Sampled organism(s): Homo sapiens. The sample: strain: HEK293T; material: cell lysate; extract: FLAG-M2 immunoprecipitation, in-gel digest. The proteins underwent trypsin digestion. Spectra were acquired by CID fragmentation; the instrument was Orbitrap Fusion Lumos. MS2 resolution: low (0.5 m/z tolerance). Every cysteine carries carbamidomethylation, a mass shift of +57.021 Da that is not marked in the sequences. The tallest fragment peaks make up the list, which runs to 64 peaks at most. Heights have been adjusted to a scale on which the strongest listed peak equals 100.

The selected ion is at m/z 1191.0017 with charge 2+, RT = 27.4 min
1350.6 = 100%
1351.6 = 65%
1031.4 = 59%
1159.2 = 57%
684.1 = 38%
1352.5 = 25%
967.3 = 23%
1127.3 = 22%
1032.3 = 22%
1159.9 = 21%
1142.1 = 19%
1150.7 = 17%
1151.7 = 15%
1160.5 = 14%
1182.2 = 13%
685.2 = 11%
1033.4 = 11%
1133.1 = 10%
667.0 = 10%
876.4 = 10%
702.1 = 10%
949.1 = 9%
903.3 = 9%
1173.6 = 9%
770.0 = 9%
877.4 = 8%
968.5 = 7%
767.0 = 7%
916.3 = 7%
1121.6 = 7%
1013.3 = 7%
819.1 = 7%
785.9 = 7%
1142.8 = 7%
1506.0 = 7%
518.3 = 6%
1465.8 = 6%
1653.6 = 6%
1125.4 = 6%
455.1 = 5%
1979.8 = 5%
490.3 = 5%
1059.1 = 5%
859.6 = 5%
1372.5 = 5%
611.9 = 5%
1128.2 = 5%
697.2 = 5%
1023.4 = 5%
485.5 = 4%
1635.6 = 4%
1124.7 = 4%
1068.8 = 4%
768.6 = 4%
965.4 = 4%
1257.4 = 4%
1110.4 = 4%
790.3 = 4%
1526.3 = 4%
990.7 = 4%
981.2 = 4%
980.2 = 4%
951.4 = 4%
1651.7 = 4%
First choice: HLANM[Oxidation]M[Oxidation]GEDPETFTQEDIDR
Chance of being right: 90%
Modifications: oxidation on M5 and oxidation on M6; Calculated mass: 2379.9947 Da; Error: -2.5 ppm; Bond coverage: 7 of 19; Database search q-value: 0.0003; Source protein: Small ribosomal subunit protein uS9m (MRPS9, P82933); Organism: Homo sapiens; Order taken from the database: H1-M6, G7-E8, P10-E11, T14-E16, D17-R20
Marked peaks:
y4 518.3
y11-H2O 2+ 667.0
y7 876.4
b8 916.3
b9-H2O 1013.3
y8 1023.4
b9 1031.4
b9 iso1 1032.3
b10-H2O 1110.4
y9 1124.7
prec-H2O 2+ 1182.2
b11 1257.4
y11 1350.6
y11 iso1 1351.6
y12 1465.8
y14 1651.7